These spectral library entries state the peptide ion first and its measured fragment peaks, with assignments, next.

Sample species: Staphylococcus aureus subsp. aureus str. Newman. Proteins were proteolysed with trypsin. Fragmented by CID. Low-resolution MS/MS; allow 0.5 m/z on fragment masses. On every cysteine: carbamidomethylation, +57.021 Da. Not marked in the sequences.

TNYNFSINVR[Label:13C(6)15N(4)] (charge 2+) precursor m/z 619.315
216.05	22	?
263.23	8	?
278.13	4	?
284.23	6	y2+
288.24	9	?
379.23	19	b3+
398.33	34	y3+
401.35	19	?
476.27	13	b4-NH3+
488.04	9	?
493.29	19	b4+
500.54	11	?
506.43	8	?
511.57	43	y4+
559.65	5	?
560.40	6	?
568.66	6	?
577.34	12	?
578.38	6	?
588.37	6	?
592.96	22	?
595.23	16	?
597.40	15	?
598.49	100	y5+
601.73	39	?
602.36	27	?
606.30	7	?
610.23	59	precursor-H2O++
610.94	20	?
623.36	5	b5-NH3+
640.38	30	b5+
660.50	36	?
661.56	10	?
675.37	4	?
692.39	5	?
710.42	7	b6-NH3+
720.44	5	?
727.56	5	y6-H2O+
731.54	14	?
744.54	7	?
745.55	75	y6+
758.65	11	?
788.28	4	?
805.56	10	?
806.75	7	?
819.45	5	?
822.56	12	b7-H2O+
823.54	7	?
840.46	7	b7+
842.67	5	?
845.61	16	?
846.70	5	?
858.62	8	?
859.63	82	y7+
949.54	6	?
974.68	14	?
975.71	7	?
992.70	5	?
1005.68	8	y8-NH3+
1021.80	8	?
1022.66	83	y8+
1036.63	7	b9-NH3+
1053.62	6	b9+
1147.79	7	?
Confidence in the match: firm, 99%

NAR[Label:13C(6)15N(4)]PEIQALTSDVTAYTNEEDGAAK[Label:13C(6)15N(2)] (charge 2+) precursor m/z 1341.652
456.28	11	?
481.23	15	?
544.28	11	?
598.38	19	y6+
610.83	11	?
691.53	14	b6+
709.71	12	?
727.38	12	y7+
772.45	11	?
782.52	11	?
788.26	10	?
841.40	9	y8+
845.54	10	?
863.54	14	?
924.43	9	?
942.63	41	y9+
973.60	10	?
974.96	9	?
985.61	16	b9-H2O+
986.77	10	?
1003.71	21	b9+
1005.55	10	?
1071.72	13	?
1106.64	12	?
1157.06	11	?
1176.72	26	y11+
1177.69	10	y11+ 13C
1191.76	25	b11+
1196.71	19	?
1198.53	9	?
1247.33	13	?
1249.35	16	y23++
1256.79	13	?
1274.66	12	?
1277.74	25	y12+
1285.27	37	?
1288.67	13	?
1306.79	100	b12+
1307.82	58	b12+ 13C
1311.14	11	?
1324.30	40	?
1325.23	12	?
1376.81	42	y13+
1388.81	19	b13-NH3+
1405.89	42	b13+
1406.85	36	b13+ 13C
1424.84	9	?
1464.00	13	?
1488.52	12	?
1506.90	31	b14+
1507.93	14	b14+ 13C
1534.41	9	?
1577.99	42	b15+
1578.96	46	y15+
1579.73	9	?
1673.95	10	?
1678.94	12	?
1680.87	9	?
1713.86	10	?
1741.05	52	b16+
1742.16	22	b16+ 13C
1842.11	17	b17+
1955.96	17	?
1957.09	21	?
Confidence in the match: firm, 99%

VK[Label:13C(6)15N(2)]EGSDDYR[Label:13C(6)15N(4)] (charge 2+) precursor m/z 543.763
167.14	4	y1-H2O+
185.05	9	y1+
236.09	8	b2+
256.17	3	?
285.20	9	?
298.99	3	?
347.27	7	b3-H2O+
348.16	61	y2+
359.17	4	?
365.14	6	?
377.13	3	?
436.93	3	?
451.58	4	?
460.36	4	?
463.25	7	y3+
472.36	3	?
479.30	4	?
480.33	5	?
485.33	6	?
486.59	3	?
489.19	6	?
490.03	8	?
492.48	5	?
493.43	3	?
494.30	19	y8++
497.62	4	?
499.37	5	?
507.33	6	?
508.31	7	?
511.81	13	?
512.98	9	?
514.18	4	?
515.36	3	?
516.55	5	?
519.95	4	?
521.42	14	?
522.78	5	?
524.22	4	?
525.33	62	?
526.27	21	?
527.21	4	?
528.56	11	?
529.55	4	?
531.59	4	?
534.48	100	precursor-H2O++
535.41	3	?
581.45	4	?
640.41	4	?
665.44	3	y5+
721.41	8	b7-H2O+
722.33	28	y6+
738.53	8	?
739.39	57	b7+
783.56	26	?
784.45	12	?
833.45	11	y7-H2O+
850.38	7	?
851.37	73	y7+
873.66	7	?
901.59	13	?
902.63	3	?
919.73	18	?
920.67	7	?
1022.73	8	?
Confidence in the match: firm, 99%